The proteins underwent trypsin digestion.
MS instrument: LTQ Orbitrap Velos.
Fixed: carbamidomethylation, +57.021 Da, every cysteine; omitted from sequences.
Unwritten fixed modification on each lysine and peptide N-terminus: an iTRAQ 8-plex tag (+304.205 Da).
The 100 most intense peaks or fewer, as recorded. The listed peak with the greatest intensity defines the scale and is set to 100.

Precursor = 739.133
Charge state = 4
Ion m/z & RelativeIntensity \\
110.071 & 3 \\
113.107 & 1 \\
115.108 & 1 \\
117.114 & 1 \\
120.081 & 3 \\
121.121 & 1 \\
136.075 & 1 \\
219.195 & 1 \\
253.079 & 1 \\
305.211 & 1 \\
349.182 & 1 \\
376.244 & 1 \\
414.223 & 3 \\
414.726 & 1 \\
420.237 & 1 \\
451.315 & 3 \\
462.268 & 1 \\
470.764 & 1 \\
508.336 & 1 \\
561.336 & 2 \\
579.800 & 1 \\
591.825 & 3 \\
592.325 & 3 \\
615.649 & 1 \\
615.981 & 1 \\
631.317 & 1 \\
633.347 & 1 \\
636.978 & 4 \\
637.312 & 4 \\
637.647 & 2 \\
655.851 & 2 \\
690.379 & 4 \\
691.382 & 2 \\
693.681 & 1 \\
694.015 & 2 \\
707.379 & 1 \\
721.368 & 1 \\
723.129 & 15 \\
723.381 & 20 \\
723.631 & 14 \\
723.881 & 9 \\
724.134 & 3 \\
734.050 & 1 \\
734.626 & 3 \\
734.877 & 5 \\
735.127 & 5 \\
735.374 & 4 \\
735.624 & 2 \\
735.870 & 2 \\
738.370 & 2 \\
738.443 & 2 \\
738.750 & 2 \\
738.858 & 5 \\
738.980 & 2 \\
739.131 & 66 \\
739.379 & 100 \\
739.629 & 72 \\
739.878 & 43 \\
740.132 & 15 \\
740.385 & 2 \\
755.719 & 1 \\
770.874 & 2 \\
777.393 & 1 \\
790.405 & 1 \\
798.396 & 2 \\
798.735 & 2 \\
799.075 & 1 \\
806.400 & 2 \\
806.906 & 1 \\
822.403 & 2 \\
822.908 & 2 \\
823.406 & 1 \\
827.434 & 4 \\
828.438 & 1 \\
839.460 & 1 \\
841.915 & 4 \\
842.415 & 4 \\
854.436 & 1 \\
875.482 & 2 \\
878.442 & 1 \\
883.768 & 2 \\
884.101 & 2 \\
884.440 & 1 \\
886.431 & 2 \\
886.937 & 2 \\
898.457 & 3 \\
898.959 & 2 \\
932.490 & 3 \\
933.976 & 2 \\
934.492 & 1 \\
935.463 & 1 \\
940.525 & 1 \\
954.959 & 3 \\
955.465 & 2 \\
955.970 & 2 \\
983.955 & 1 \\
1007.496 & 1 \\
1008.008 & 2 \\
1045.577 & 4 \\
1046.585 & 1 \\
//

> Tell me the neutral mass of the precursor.
The neutral mass is 2952.503 Da, from (m/z − 1.00728) × 4.

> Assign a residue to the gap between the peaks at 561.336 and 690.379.
They sit 129.043 apart, and that matches glutamate (E) (residue mass 129.043).

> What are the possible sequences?
1. AQELEGIHQDDAALAM[+15.9949]LHEVLSSR 99%

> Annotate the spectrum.
349.18,y3+
462.27,y4+
561.34,y5+
690.38,y6+
827.43,y7+
414.22,y7++
940.53,y8+
470.76,y8++
579.80,y10++
707.38,y13++
822.40,y15++
886.43,y16++
954.96,y17++
636.98,y17+++
693.68,y19+++
376.24,b1+
633.35,b3+
875.48,b5+
932.49,b6+
1045.58,b7+
591.83,b8++
655.85,b9++
770.87,b11++
806.40,b12++
841.92,b13++
898.46,b14++
933.98,b15++
1007.50,b16++
798.40,b19+++
790.41,y15-CH4SO++
854.44,y16-CH4SO++
723.13,precursor-CH4SO++++
734.63,precursor-H2O++++
734.88,precursor-NH3++++
739.13,precursor++++
110.07,imm(H)
305.21,intact tag
113.11,reporter ion
115.11,reporter ion
117.11,reporter ion
121.12,reporter ion
414.73,y7++ isotope
592.33,b8++ isotope
637.31,y17+++ isotope
637.65,y17+++ 2nd isotope
691.38,y6+ isotope
694.02,y19+++ isotope
723.38,precursor-CH4SO++++ isotope
723.63,precursor-CH4SO++++ 2nd isotope
723.88,precursor-CH4SO++++ 3rd isotope
735.13,precursor-NH3++++ isotope
735.37,precursor-NH3++++ 2nd isotope
735.62,precursor-NH3++++ 3rd isotope
739.38,precursor++++ isotope
739.63,precursor++++ 2nd isotope
739.88,precursor++++ 3rd isotope
798.74,b19+++ isotope
799.08,b19+++ 2nd isotope
806.91,b12++ isotope
822.91,y15++ isotope
823.41,y15++ 2nd isotope
828.44,y7+ isotope
842.42,b13++ isotope
886.94,y16++ isotope
898.96,b14++ isotope
955.47,y17++ isotope
955.97,y17++ 2nd isotope
1046.59,b7+ isotope

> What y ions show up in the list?
y3, y4, y5, y6, y7, y8, y10, y13, y15, y16, y17 and y19.